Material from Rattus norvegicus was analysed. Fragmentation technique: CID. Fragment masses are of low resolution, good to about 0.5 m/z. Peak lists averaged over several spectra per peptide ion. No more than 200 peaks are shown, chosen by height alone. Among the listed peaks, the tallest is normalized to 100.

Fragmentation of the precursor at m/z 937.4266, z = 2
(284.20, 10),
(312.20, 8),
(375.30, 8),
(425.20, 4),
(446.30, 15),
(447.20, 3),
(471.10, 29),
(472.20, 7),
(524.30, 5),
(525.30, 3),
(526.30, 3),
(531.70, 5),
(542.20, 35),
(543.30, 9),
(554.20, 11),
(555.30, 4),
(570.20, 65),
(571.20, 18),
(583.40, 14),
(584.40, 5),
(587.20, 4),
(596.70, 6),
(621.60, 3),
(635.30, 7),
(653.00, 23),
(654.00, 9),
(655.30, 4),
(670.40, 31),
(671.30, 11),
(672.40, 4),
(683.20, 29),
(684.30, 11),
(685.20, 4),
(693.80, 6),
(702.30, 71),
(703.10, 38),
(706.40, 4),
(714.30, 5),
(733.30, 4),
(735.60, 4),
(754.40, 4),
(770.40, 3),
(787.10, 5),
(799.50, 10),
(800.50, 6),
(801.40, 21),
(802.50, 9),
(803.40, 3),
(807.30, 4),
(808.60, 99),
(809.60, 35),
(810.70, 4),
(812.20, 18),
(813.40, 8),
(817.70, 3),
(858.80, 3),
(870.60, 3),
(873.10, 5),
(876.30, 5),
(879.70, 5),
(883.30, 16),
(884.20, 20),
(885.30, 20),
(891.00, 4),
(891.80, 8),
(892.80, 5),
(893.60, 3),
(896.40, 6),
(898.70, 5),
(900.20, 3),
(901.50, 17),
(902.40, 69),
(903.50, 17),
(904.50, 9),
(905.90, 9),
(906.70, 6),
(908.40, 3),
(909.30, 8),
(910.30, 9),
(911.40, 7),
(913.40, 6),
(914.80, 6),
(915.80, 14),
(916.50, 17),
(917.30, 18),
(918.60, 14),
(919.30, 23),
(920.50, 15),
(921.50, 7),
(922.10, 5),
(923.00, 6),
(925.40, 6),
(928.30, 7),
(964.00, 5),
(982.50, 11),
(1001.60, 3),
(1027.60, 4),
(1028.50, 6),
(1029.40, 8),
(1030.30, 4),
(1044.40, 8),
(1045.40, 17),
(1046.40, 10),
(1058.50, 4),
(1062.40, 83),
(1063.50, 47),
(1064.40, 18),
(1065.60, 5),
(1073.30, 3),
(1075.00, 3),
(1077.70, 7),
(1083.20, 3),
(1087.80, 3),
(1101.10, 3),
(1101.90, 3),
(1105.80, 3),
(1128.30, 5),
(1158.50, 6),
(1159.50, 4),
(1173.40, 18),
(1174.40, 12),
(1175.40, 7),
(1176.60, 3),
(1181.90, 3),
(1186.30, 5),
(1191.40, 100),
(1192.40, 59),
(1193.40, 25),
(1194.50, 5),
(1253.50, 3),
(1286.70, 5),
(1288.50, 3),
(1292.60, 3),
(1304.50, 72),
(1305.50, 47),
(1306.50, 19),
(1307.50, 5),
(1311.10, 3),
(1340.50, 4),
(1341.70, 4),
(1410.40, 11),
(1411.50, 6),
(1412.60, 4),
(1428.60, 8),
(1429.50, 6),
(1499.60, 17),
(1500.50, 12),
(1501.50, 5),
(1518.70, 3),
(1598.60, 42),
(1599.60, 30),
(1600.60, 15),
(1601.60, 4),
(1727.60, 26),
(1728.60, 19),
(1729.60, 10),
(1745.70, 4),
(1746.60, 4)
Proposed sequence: E(-18.01)FPDVLEC(+57.02)TMSHAVEK, 99%
Protein match: Glutamate--cysteine ligase regulatory subunit (Gclm, P48508)
Protein's organism: Rattus norvegicus
Identified fragments: 446.30 y4 | 670.40 y6 | 801.40 y7 | 902.40 y8 | 1062.40 y9 | 531.70 y9 2+ | 1191.40 y10 | 1304.50 y11 | 653.00 y11 2+ | 702.30 y12 2+ | 1518.70 y13 | 808.60 y14 2+ | 471.10 b4 | 570.20 b5 | 683.20 b6 | 812.20 b7 | 1073.30 b9 | 1428.60 b12 | 1499.60 b13 | 1598.60 b14 | 1727.60 b15 | 885.30 y8-NH3 | 1044.40 y9-H2O | 1173.40 y10-H2O | 1745.70 y15-NH3 | 542.20 a5 | 655.30 a6 | 1045.40 y9-NH3 or a9 | 447.20 y4 M+1 | 472.20 b4 M+1 | 571.20 b5 M+1 | 671.30 y6 M+1 | 684.30 b6 M+1 | 802.50 y7 M+1 | 903.50 y8 M+1 | 1063.50 y9 M+1 | 1192.40 y10 M+1 | 1305.50 y11 M+1 | 1429.50 b12 M+1 | 1500.50 b13 M+1 | 1599.60 b14 M+1 | 1728.60 b15 M+1 | 1746.60 y15-NH3 M+1